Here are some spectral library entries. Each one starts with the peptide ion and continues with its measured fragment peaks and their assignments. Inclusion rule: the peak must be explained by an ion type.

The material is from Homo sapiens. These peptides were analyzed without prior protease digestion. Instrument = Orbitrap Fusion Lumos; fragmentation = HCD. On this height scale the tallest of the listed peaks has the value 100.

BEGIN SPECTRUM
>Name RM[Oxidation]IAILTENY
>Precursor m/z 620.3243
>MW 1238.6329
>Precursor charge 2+
        mass            I        label
     136.076           60       imm(Y)
     182.081           32           y1
     197.129           11 internal LT-H2O
     203.103            8 internal TE-CO
     215.139           11  internal LT
     226.082           11 internal EN-H2O
     231.098           20  internal TE
     244.093           10  internal EN
     279.098           28       y2-NH3
     296.124           29           y2
     399.238           12     b7-H2O^2
     463.761            8     b8-H2O^2
     488.266           21           b4
     537.351           14     b5-CH4SO
     573.355           16           a5
     601.349           84           b5
     650.435           28     b6-CH4SO
     686.439           15           a6
     714.434          100           b6
     751.484           14     b7-CH4SO
     797.470           34       b7-H2O
     815.482           33           b7
     880.526           46     b8-CH4SO
     916.530           12           a8
     944.524           60           b8
     994.569           13     b9-CH4SO
    1058.568           20           b9
END SPECTRUM
How sure: 0.99